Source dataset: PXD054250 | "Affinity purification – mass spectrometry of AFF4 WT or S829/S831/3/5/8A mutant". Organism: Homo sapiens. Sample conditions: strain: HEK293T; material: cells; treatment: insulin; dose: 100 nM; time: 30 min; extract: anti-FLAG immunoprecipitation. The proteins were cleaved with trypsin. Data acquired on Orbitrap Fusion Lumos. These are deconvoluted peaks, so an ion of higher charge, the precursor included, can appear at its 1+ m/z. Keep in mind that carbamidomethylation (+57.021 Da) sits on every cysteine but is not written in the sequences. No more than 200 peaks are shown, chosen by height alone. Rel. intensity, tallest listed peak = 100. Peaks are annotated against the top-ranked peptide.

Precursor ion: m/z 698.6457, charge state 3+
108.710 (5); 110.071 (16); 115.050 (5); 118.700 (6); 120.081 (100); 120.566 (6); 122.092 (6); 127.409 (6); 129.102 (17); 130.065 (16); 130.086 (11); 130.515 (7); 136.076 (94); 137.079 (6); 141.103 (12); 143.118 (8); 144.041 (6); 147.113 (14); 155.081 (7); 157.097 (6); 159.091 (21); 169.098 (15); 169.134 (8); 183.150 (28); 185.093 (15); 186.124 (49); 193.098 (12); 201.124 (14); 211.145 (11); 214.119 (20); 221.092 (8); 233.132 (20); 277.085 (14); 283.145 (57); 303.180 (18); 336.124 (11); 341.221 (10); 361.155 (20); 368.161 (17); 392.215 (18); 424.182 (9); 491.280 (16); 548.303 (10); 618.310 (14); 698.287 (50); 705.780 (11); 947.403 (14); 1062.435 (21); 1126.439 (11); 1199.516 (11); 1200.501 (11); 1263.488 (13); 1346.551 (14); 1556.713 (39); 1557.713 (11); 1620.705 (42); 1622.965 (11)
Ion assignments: immonium H (110.071); immonium F (120.081); immonium W (159.091); a2 (186.124); b2 (214.119); y2 (303.180); b3 (361.155); y4 (618.310); y10 2+ (705.780); y7-CH4SO (947.403); y8-CH4SO (1062.435); y8 (1126.439); y9 (1263.488); y12-CH4SO (1556.713); y12-CH4SO isotope (1557.713); y12 (1620.705)
Candidates, best first:
* NVM[Oxidation]IPIFHDMM[Oxidation]DWEQR | 50%
* NVM[Oxidation]IPIFHDM[Oxidation]MDWEQR | 45%
Positional isomers that this scan does not fully resolve.
From protein: Dedicator of cytokinesis protein 4 (DOCK4, Q8N1I0)
Taxon: Homo sapiens
Precursor neutral mass: 2092.915 Da